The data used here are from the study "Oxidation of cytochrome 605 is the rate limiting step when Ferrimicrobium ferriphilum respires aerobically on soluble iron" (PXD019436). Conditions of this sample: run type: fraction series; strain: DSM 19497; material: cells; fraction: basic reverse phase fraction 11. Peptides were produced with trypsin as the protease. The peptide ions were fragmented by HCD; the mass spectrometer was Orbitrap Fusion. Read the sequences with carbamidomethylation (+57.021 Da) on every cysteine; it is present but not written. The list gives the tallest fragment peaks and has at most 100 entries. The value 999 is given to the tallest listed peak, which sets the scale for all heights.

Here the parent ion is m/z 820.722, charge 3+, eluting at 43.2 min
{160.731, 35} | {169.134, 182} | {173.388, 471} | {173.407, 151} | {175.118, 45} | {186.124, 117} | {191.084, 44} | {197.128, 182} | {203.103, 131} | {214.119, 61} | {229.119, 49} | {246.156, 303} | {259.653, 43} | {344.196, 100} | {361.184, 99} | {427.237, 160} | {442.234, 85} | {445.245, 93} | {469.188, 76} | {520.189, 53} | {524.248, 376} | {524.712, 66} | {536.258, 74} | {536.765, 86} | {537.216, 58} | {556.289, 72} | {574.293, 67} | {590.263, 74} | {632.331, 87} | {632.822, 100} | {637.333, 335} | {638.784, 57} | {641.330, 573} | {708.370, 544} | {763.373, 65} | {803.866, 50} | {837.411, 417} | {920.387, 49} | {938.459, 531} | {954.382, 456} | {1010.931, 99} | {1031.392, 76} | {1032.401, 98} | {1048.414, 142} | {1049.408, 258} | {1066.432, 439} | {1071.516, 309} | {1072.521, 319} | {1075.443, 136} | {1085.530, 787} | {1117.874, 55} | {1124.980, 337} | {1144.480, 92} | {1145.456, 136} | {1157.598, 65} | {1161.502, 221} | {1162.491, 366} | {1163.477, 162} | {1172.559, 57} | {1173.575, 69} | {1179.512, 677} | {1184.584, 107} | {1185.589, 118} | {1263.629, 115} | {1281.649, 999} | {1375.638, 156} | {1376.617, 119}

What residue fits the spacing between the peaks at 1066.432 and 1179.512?
Gap 113.080: leucine or isoleucine (L/I), residue mass 113.084.

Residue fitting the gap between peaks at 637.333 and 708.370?
The spacing of 71.037 matches alanine (A), whose residue mass is 71.037.

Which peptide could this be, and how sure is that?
{"SMGNFGQNTEIPVFTEALYDAR": 0.99}

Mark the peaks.
169.13 internal-PV-CO
175.12 y1+
191.08 a2+
197.13 internal-PV
246.16 y2+
344.20 internal-PVF
361.18 y3+
445.25 internal-PVFT
520.19 b5-NH3+
524.25 y4+
537.22 b5+
632.33 y11-H2O++
632.82 y11-NH3++
637.33 y5+
641.33 y11++
708.37 y6+
837.41 y7+
938.46 y8+
1048.41 b10-H2O+
1049.41 b10-NH3+
1066.43 b10+
1085.53 y9+
1161.50 b11-H2O+
1162.49 b11-NH3+
1179.51 b11+
1263.63 y11-H2O+
1281.65 y11+
1375.64 b13+

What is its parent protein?
Heavy metal-binding domain-containing protein (FEAC_28580, A0A0D8FQK1), residues 188 to 209.

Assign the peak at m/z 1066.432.
Peak m/z 1066.432 -> b10+: the first 10 residues (SMGNFGQNTE), charge 1+.

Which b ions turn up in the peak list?
b5, b10, b11 and b13.